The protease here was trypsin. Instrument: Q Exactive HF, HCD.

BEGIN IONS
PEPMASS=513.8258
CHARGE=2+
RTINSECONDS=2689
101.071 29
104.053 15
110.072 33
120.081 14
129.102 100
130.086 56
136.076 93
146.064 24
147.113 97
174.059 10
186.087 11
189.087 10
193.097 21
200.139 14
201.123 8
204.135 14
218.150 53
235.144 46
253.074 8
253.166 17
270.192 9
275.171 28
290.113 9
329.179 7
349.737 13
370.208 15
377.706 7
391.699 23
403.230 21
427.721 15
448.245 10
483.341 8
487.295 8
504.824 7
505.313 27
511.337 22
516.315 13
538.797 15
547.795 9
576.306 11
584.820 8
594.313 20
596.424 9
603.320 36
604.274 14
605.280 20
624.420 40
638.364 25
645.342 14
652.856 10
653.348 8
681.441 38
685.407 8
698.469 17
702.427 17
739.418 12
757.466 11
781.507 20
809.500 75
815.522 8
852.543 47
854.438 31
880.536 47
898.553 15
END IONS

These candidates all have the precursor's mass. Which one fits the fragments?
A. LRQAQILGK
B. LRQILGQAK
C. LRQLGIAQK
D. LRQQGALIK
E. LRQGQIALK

LRQILGQAK, option B. Matches (b and y ions) = 6 for A, 10 for B, 8 for C, 4 for D and 4 for E.

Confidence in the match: secure, 99%
Peak annotations: y1-H2O (129.102), y1 (147.113), b7 (809.500), y1-NH3 (130.086), y2 (218.150), a8 (852.543), b8 (880.536), b5 (624.420), b6 (681.441), immonium Q (101.071), parent-NH3 2+ (505.313), b4 (511.337), y4 (403.230), a7 (781.507), b2-NH3 (253.166), int LGQA (370.208), y2-H2O (200.139), y5 (516.315), a5 (596.424), b2 (270.192), a4 (483.341), y2-NH3 (201.123), parent-H2O 2+ (504.824), y3-NH3 (329.179)